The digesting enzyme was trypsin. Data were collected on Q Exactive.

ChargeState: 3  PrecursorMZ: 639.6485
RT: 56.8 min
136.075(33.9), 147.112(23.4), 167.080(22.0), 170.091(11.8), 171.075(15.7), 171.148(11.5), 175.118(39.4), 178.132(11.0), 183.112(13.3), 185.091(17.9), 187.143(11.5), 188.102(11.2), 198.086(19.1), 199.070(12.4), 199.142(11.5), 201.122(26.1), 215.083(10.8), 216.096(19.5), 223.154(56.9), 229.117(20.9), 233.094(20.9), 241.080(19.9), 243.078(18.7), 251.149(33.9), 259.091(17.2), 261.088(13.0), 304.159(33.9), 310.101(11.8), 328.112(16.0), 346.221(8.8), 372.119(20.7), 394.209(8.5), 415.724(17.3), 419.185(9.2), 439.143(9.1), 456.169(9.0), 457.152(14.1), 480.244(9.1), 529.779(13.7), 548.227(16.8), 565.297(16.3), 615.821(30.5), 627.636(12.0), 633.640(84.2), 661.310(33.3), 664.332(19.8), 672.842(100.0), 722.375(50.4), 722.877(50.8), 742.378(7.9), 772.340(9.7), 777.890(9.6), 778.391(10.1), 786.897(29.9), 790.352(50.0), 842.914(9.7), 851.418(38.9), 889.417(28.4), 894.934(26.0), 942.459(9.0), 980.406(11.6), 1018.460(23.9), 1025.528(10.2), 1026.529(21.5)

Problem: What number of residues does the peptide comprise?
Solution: The peptide has 17 residues.

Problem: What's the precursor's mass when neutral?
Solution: Evaluating 3 × (m/z − 1.00728) gives 1915.924 Da.

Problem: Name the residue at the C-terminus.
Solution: R, that is, arginine.

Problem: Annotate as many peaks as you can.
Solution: 175.118 (y1) | 188.102 (a2) | 198.086 (b2-H2O) | 199.070 (b2-NH3) | 201.122 (int(EV-CO)) | 216.096 (b2) | 229.117 (int(EV)) | 241.080 (int(EE-H2O)) | 259.091 (int(EE)) | 328.112 (b3-NH3) | 415.724 (y7++) | 456.169 (b4-H2O) | 457.152 (b4-NH3) | 480.244 (y8++) | 529.779 (y9++) | 565.297 (y10++) | 615.821 (y11++) | 633.640 (parent-H2O+++) | 664.332 (y12-NH3++) | 672.842 (y12++) | 722.375 (y13++) | 722.877 (y13++ iso1) | 742.378 (y6-NH3) | 777.890 (y14-H2O++) | 778.391 (y14-H2O++ iso1) | 786.897 (y14++) | 851.418 (y15++) | 894.934 (y16++) | 942.459 (y8-NH3)

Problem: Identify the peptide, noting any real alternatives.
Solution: QSEEVNTAVEAGEEIRR
Estimated probability: 0.99
Probable co-eluting peptide: EMEVELEDER [z=2] - 261.088 (b2) | 304.159 (y2) | 419.185 (y3) | 548.227 (y4) | 661.310 (y5) | 790.352 (y6) | 889.417 (y7) | 1018.460 (y8)